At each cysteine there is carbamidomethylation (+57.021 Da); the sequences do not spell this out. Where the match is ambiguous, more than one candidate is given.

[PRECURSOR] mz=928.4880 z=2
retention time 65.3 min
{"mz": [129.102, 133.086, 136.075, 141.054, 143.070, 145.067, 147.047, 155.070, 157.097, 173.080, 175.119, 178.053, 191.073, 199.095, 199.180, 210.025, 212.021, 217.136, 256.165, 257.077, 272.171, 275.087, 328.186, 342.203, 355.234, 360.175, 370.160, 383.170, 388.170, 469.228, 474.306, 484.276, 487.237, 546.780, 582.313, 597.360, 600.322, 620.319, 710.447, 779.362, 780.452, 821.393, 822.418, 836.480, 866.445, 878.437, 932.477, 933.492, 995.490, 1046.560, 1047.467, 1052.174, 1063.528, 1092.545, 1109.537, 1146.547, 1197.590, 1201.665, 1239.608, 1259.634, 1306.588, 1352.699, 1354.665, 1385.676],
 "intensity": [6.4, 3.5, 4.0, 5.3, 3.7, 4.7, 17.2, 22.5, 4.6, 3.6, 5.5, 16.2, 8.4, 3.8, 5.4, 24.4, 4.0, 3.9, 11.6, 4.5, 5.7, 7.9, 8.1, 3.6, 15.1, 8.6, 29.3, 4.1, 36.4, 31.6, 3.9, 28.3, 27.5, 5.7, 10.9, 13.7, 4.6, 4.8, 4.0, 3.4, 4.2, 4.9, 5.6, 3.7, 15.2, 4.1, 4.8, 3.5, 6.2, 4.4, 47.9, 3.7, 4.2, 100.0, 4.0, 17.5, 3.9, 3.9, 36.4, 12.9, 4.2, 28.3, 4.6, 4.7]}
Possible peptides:
  (carb)-IVVELIVPVACEQGMR 90%
Chemical formula: C80H138N22O24S2
Error: -4.4 ppm
Share of listed intensity explained: 24%
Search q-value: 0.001
Stretches of unproven order: P8-M15
Identified fragments: y9+ (1047.47), b4+ (484.28), y10+ (1146.55), b3+ (355.23), b5+ (597.36), y11+ (1259.63), b2+ (256.17), int VVE (328.19), a1+ (129.10), y1+ (175.12), b1+ (157.10), b6+ (710.45), int VEL (342.20)

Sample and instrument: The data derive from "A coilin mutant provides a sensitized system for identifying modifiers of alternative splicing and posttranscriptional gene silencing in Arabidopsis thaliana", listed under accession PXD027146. The origin of the sample is Arabidopsis thaliana. Conditions of this sample: strain: Col-0; material: seedlings; time: 2 weeks old. The protein sample was treated with trypsin for digestion. Fragmentation by HCD; spectra measured on Q Exactive.